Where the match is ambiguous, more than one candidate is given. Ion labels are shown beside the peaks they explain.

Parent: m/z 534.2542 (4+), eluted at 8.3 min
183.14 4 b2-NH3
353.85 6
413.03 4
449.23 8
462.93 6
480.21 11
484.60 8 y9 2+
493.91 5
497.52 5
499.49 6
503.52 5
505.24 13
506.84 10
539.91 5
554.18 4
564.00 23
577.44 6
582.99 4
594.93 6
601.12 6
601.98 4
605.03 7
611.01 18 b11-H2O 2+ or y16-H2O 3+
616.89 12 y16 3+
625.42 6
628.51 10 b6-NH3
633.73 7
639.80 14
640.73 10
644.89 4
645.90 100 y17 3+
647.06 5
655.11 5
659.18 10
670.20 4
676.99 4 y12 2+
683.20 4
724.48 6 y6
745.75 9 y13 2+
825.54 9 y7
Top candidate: AQSTEKHQEQAATSSTHHR
Estimated confidence: 99%
Also possible: nothing close
Error: -3.3 ppm
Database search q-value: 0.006
Species: Mus musculus
Precursor neutral mass: 2132.988 Da
Order taken from the database: A1-Q2, T4-K6, Q8-Q10, S14-R19

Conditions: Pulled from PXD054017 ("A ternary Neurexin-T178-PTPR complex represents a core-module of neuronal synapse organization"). The study covers Mus musculus and Rattus norvegicus. Conditions of this sample: material: brain membrane fraction; treatment: affinity purification with anti-NRX1A; method: Orbitrap Elite, CID top10. The digest was prepared with trypsin. Fragmentation method: CID. Fragment masses are of low resolution, good to about 0.5 m/z.